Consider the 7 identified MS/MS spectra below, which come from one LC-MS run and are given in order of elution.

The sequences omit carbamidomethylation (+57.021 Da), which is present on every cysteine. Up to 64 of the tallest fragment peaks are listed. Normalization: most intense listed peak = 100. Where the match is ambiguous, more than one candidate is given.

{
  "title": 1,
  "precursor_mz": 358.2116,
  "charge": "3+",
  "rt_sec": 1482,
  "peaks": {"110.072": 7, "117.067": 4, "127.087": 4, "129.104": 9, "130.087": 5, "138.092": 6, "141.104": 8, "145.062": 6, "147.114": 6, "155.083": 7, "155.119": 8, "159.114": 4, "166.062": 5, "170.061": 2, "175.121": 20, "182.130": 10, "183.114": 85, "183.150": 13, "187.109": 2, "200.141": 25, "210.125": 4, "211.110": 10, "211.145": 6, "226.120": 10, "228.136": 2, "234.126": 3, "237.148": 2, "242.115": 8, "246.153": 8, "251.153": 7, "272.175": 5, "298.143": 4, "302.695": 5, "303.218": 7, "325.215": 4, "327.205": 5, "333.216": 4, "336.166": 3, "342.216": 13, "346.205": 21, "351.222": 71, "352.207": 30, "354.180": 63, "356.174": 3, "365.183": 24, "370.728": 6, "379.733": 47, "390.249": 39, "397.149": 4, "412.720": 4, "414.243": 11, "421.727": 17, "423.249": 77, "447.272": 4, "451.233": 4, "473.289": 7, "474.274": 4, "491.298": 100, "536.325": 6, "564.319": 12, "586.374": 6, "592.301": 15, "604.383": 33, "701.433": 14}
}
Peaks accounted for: 491.30 (y4); 423.25 (y8(2+)); 351.22 (y6(2+)); 354.18 (b4-18); 379.73 (y7(2+)); 390.25 (y3); 604.38 (y5); 352.21 (parent-18(3+)); 200.14 (a2); 175.12 (y1); 701.43 (y6); 342.22 (y6-18(2+)); 183.15 (internal PL-28); 564.32 (b6-18); 414.24 (y8-18(2+)); 211.11 (b2-17); 242.12 (internal SGP); 246.15 (y4(2+)); 303.22 (y2); 473.29 (y4-18); 155.08 (internal GP); 145.06 (internal SG); 211.15 (internal PL); 370.73 (y7-18(2+)); 586.37 (y5-18); 302.70 (y5(2+)); 474.27 (y4-17); 117.07 (internal SG-28); 127.09 (internal GP-28); 451.23 (b5-18); 210.13 (b2-18); 159.11 (internal VS-28); 298.14 (b3-17); 187.11 (internal VS); 237.15 (y4-18(2+)); 228.14 (b2)
First choice: QVSGPLTSKR
Probability: 0.99
Calculated monoisotopic mass: 1071.6037 Da; Precursor mass error: +8.7 ppm; Bonds covered: 8 of 9; Source protein: Sex hormone-binding globulin (SHBG, P04278)

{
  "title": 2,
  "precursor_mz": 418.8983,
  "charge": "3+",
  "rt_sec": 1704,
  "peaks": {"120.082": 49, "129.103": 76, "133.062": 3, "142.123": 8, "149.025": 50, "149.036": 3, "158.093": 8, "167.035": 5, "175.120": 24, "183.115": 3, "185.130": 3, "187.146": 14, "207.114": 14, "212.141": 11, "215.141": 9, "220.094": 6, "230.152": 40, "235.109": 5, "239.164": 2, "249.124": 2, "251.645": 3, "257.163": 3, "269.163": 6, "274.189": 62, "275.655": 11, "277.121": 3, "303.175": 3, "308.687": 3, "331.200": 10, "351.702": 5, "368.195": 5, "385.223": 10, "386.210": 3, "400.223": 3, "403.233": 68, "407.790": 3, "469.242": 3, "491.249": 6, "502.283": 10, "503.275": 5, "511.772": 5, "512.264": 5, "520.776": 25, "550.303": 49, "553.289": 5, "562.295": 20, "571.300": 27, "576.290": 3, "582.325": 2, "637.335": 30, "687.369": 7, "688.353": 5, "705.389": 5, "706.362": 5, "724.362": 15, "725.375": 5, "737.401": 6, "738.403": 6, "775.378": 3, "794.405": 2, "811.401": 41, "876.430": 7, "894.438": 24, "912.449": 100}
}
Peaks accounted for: 912.45 (y8); 403.23 (y3); 274.19 (y2); 120.08 (imm. F); 550.30 (y4); 811.40 (y7); 230.15 (internal TK); 637.34 (y5); 571.30 (y10(2+)); 520.78 (y9(2+)); 175.12 (y1); 894.44 (y8-18); 562.30 (y10-18(2+)); 724.36 (y6); 187.15 (a2); 207.11 (internal SF-28); 212.14 (internal TK-18); 275.66 (y4(2+)); 331.20 (internal TKT); 385.22 (y3-18); 215.14 (b2); 158.09 (y1-17); 687.37 (b7-18); 491.25 (b9(2+)); 511.77 (y9-18(2+)); 512.26 (y9-17(2+)); 706.36 (y6-18); 688.35 (b7-17); 235.11 (internal SF); 705.39 (b7); 386.21 (y3-17); 257.16 (y2-17); 277.12 (internal FE); 249.12 (internal FE-28)
First choice: ITKTSSSFEVR
Probability: 0.99
Calculated monoisotopic mass: 1253.6616 Da; Precursor mass error: +9.2 ppm; Bonds covered: 10 of 10; Source protein: Sex hormone-binding globulin (SHBG, P04278)

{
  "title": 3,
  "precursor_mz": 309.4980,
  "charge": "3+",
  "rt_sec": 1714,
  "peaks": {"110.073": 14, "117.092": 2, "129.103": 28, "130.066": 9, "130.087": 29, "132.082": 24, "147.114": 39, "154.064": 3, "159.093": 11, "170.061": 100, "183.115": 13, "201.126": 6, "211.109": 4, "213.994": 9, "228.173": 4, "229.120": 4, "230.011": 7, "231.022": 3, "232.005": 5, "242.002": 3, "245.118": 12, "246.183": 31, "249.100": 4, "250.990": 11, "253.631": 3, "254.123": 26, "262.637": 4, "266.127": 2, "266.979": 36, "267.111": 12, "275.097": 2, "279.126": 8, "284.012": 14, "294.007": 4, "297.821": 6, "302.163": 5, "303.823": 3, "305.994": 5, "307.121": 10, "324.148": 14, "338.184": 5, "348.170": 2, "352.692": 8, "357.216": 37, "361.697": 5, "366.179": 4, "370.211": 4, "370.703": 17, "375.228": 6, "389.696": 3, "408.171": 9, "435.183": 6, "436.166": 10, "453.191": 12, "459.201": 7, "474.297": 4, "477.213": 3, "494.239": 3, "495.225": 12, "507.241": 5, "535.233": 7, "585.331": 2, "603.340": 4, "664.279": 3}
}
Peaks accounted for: 147.11 (y1); 357.22 (y3-18); 246.18 (y2); 130.09 (y1-17); 129.10 (y1-18); 370.70 (y6(2+)); 324.15 (b2); 110.07 (imm. H); 453.19 (b3); 495.23 (internal HQ[Deamidated]VE); 159.09 (imm. W); 436.17 (b3-17); 535.23 (b4-17); 435.18 (b3-18); 375.23 (y3); 361.70 (y6-18(2+)); 228.17 (y2-18); 603.34 (y5); 474.30 (y4); 366.18 (internal HQ[Deamidated]V); 664.28 (b5-17); 303.82 (parent-17(3+)); 585.33 (y5-18)
First choice: WHQ[Deamidated]VEVK
Probability: 0.99
Calculated monoisotopic mass: 925.4658 Da; Precursor mass error: +6.9 ppm; Bonds covered: 6 of 6; Source protein: Sex hormone-binding globulin (SHBG, P04278)

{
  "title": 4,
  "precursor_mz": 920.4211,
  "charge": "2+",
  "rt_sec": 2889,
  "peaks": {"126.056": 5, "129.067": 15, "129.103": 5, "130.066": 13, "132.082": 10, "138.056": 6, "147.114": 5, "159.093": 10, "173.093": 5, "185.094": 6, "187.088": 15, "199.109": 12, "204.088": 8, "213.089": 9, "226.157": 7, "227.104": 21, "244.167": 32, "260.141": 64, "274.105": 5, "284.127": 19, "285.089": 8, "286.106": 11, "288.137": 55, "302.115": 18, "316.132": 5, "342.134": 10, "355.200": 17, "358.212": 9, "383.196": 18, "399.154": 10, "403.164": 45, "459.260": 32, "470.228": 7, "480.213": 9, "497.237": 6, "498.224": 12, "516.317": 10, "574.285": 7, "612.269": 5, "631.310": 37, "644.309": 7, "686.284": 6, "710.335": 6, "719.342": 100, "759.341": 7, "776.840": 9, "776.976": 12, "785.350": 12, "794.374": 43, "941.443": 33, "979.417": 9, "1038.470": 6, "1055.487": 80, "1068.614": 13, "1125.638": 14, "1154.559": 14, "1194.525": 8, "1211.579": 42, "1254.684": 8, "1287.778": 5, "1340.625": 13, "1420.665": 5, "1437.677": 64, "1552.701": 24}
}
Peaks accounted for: 719.34 (y13(2+)); 1055.49 (y9); 260.14 (a2); 1437.68 (y13); 288.14 (b2); 403.16 (b3); 1211.58 (y11); 244.17 (y2); 1552.70 (y14); 1154.56 (y10); 1340.63 (y12); 785.35 (b7); 159.09 (imm. W); 776.84 (y14(2+)); 1038.47 (y9-17); 710.34 (y13-18(2+)); 686.28 (b6); 1420.67 (y13-17); 147.11 (y1)
First choice: TWDPEGVIFYGDTN[Deamidated]PK
Probability: 0.90
Calculated monoisotopic mass: 1838.8363 Da; Precursor mass error: -4.7 ppm; Bonds covered: 8 of 15; Source protein: Sex hormone-binding globulin (SHBG, P04278)

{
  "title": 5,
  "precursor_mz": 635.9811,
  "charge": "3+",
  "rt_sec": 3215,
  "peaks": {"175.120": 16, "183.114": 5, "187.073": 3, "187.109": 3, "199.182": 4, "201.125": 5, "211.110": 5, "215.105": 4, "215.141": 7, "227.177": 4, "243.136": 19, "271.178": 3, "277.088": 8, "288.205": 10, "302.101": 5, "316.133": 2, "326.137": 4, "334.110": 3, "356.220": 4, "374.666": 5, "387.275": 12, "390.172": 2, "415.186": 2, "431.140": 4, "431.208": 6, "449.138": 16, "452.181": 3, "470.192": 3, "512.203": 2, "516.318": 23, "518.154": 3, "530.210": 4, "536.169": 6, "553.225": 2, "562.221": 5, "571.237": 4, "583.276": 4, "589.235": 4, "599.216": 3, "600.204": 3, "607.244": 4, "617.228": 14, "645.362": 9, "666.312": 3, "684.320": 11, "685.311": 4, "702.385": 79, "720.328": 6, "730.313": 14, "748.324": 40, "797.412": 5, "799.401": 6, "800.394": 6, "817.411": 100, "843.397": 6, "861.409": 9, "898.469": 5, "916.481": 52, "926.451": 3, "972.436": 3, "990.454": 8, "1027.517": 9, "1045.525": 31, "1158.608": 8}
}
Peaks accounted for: 817.41 (y7); 702.39 (y6); 916.48 (y8); 748.32 (b7); 1045.53 (y9); 516.32 (y4); 243.14 (internal LE); 449.14 (b4); 175.12 (y1); 617.23 (b6-18); 730.31 (b7-18); 387.28 (y3); 288.21 (y2); 861.41 (b8); 645.36 (y5); 1027.52 (y9-18); 277.09 (b2); 990.45 (b9); 1158.61 (y10); 215.14 (internal LE-28); 843.40 (b8-18); 720.33 (a7); 799.40 (y7-18); 536.17 (b5); 898.47 (y8-18); 797.41 (b8-64); 302.10 (internal EGD); 571.24 (b6-64); 199.18 (internal LL-28); 227.18 (internal LL); 215.11 (internal VD); 356.22 (internal LLE); 972.44 (b9-18); 271.18 (y2-17); 187.11 (internal SV); 187.07 (internal EG); 334.11 (b3); 518.15 (b5-18); 926.45 (b9-64); 415.19 (internal GEEV)
First choice: M[Oxidation]EGDSVLLEVDGEEVLR
Probability: 0.99
Calculated monoisotopic mass: 1904.9037 Da; Precursor mass error: +9.3 ppm; Bonds covered: 14 of 16; Source protein: Sex hormone-binding globulin (SHBG, P04278)

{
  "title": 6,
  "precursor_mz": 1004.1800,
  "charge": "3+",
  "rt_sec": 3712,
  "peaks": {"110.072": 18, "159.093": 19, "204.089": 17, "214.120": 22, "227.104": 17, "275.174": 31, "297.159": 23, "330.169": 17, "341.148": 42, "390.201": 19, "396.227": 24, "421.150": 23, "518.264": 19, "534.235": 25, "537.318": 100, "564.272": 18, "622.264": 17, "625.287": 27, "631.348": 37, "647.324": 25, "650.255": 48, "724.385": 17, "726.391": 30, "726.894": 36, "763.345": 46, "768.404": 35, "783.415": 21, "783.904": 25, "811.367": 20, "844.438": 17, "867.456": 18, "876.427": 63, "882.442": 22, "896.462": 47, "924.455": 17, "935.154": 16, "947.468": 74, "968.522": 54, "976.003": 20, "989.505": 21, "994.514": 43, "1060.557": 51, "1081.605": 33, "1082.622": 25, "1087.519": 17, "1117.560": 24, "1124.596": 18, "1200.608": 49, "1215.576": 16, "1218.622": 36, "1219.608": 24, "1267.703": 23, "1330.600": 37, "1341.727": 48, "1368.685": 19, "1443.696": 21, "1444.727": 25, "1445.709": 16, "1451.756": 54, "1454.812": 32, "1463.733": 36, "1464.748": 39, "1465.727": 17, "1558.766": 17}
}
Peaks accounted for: 1451.76 (y12); 968.52 (y8); 896.46 (y15(2+)); 341.15 (internal PEN); 631.35 (y5); 726.89 (y12(2+) 13C); 768.40 (y6); 1081.61 (y9); 275.17 (y2); 726.39 (y12(2+)); 1267.70 (y10); 214.12 (a2); 783.42 (y13(2+)); 390.20 (y3); 1368.69 (b26(2+)); 159.09 (imm. W); 518.26 (y4); 110.07 (imm. H)
First choice: [Acetyl]-QAAGSGHLLALGTPENPSWLSLHLQDQK
Probability: 0.90
Calculated monoisotopic mass: 3009.5308 Da; Precursor mass error: -4.2 ppm; Bonds covered: 11 of 27; Source protein: Sex hormone-binding globulin (SHBG, P04278)

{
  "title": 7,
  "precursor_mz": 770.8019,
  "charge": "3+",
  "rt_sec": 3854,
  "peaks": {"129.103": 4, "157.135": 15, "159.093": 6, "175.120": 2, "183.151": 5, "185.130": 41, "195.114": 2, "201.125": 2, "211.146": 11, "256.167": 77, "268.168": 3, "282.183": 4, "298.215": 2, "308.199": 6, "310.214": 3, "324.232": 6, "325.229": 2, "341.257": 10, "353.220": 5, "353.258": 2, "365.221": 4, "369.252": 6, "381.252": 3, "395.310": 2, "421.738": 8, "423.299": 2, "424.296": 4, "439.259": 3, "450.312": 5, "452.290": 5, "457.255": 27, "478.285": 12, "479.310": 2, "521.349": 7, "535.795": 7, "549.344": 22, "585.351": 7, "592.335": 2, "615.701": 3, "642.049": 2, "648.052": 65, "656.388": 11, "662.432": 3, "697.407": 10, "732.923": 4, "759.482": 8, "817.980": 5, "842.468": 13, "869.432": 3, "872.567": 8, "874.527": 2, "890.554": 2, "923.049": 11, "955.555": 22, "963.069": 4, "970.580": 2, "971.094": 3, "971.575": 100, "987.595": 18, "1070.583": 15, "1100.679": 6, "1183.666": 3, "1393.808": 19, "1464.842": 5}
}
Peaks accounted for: 971.58 (y18(2+)); 256.17 (b3); 185.13 (b2); 457.26 (y4); 549.34 (internal PPLGLA); 955.56 (y8); 1393.81 (y12); 157.14 (a2); 1070.58 (y9); 842.47 (y7); 478.29 (y8(2+)); 211.15 (internal LP); 656.39 (y6); 923.05 (y17(2+)); 341.26 (a4); 697.41 (y12(2+)); 421.74 (y7(2+)); 585.35 (y5); 535.80 (y9(2+)); 159.09 (imm. W); 369.25 (b4); 324.23 (internal PLL); 308.20 (internal LPP); 183.15 (internal LP-28); 452.29 (internal PLGLA); 817.98 (y15(2+)); 1464.84 (y13); 732.92 (y13(2+)); 365.22 (internal PPLG); 963.07 (y18-17(2+)); 282.18 (internal ALP); 268.17 (internal PLG); 439.26 (internal PLLN[Deamidated]); 381.25 (internal PLGL); 1183.67 (y10); 874.53 (y16(2+)); 175.12 (y1); 592.34 (y10(2+)); 298.22 (internal LAL); 195.11 (internal PP)
First choice: ALALPPLGLAPLLN[Deamidated]LWAKPQGR
Probability: 0.99
Calculated monoisotopic mass: 2309.3624 Da; Precursor mass error: +9.3 ppm; Bonds covered: 16 of 21; Source protein: Sex hormone-binding globulin (SHBG, P04278)

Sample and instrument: Organism of origin: Homo sapiens. Proteins were cut into peptides with trypsin. Ions fragmented via HCD.